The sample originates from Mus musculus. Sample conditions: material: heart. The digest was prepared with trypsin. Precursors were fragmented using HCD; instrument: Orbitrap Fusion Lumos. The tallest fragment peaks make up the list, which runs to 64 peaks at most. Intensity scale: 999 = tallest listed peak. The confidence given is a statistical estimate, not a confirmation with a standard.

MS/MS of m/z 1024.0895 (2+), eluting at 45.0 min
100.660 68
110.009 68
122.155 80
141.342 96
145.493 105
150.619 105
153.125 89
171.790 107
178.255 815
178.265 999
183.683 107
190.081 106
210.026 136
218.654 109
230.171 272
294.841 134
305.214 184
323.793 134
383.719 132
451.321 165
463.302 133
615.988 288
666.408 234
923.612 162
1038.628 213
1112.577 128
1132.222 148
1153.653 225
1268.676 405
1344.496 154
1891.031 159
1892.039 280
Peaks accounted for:
b5 1268.676
y3 666.408
b4 1153.653
b3 1038.628
tag ion 305.214
y1 451.321
b2 923.612
a1 463.302
Candidate: [+304.2071]-WK[+304.2071]DDDISQK[+304.2071] (99%)
Chemical formula: C73[13C]21H150N16[15N]6O27
Calculated mass: 2046.1567 Da
Share of listed intensity explained: 26%
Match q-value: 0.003
Source protein: Holocytochrome c-type synthase (Hccs, P53702)
Precursor neutral mass: 2046.164 Da
Residues whose order the peaks leave open: W1-K2, S7-Q8